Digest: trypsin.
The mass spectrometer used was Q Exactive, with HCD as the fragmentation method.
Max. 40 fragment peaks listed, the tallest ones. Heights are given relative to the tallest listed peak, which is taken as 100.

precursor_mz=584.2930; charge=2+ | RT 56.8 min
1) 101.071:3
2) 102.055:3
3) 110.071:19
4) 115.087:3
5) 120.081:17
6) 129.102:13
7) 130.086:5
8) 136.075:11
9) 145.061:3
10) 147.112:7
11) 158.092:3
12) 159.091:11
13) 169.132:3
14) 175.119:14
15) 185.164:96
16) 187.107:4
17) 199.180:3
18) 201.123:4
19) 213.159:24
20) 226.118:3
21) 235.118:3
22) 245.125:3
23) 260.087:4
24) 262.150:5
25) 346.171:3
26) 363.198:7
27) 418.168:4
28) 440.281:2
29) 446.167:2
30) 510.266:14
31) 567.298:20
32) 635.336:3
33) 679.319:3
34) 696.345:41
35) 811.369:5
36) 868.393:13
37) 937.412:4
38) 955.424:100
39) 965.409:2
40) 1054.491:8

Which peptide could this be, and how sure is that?
* LVSGDWFTSR (firm, 99%)

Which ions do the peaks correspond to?
- y1, 175.12
- y2, 262.15
- y3, 363.20
- y4, 510.27
- y5, 696.35
- y6, 811.37
- y7, 868.39
- y8, 955.42
- y9, 1054.49
- b2, 213.16
- y1-NH3, 158.09
- y2-NH3, 245.13
- y3-NH3, 346.17
- y5-NH3, 679.32
- y8-H2O, 937.41
- a2, 185.16
- int(SG), 145.06
- int(VS), 187.11
- int(SGD), 260.09
- int(SGDW), 446.17
- immonium F, 120.08
- immonium W, 159.09

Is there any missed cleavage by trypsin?
The peptide contains none.

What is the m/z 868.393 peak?
The peak at m/z 868.393 belongs to y7, i.e. the last 7 residues (GDWFTSR), charge 1+.

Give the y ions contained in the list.
y1, y2, y3, y4, y5, y6, y7, y8 and y9.